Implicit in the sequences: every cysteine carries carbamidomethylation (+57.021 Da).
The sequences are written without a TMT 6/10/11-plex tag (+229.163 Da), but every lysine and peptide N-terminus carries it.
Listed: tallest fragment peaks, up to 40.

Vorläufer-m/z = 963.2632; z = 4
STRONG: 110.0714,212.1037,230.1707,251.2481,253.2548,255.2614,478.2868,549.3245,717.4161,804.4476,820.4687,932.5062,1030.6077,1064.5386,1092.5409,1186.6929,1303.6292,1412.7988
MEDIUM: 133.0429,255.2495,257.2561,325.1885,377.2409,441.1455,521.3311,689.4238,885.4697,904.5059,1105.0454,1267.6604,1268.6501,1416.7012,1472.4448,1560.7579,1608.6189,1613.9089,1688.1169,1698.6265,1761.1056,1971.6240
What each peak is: 110.0714 [Imm-H], 133.0429 [Imm-C(cam)], 212.1037 [internal-PN], 230.1707 [intact tag], 325.1885 [internal-PNI], 377.2409 [b1], 478.2868 [b2], 521.3311 [a3], 549.3245 [b3], 689.4238 [a5], 717.4161 [b5], 804.4476 [b6], 820.4687 [y8], 885.4697 [internal-PDWEK], 904.5059 [a7], 932.5062 [b7], 1030.6077 [y10], 1064.5386 [a8], 1092.5409 [b8], 1186.6929 [y12], 1303.6292 [b10], 1412.7988 [y14]
Peptide matches:
1) FTAPASQCPNIHPDWEKPEGVPISAIIFGGR (probable)
Mods: only the fixed ones | Monoisotopic mass: 3849.0078 Da | Precursor error: +4.1 ppm | Explained intensity: 70% | Bonds covered: 12 of 30 | Source protein: phosphoenolpyruvate carboxykinase (GTP) (MGAL_10B018446, A0A8B6CG53) | Location: 429-459 | Neutral mass: 3849.024 Da | Order taken from the database: P4-A5, P9-N10, I11-K17, P18-E19, G20-V21, P22-I23, S24-R31

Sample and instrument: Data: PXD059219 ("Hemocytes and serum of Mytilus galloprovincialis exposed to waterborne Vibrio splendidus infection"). Taxon: Mytilus galloprovincialis. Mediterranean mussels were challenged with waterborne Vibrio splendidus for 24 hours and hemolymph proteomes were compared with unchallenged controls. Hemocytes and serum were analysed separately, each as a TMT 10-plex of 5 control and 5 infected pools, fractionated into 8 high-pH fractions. Sample details: run type: fraction series; material: hemocytes; tmt mix: 5 control and 5 Vibrio splendidus infected pools; fraction: high pH fraction 8. Proteins were proteolysed with trypsin. Instrument = LTQ Orbitrap Elite.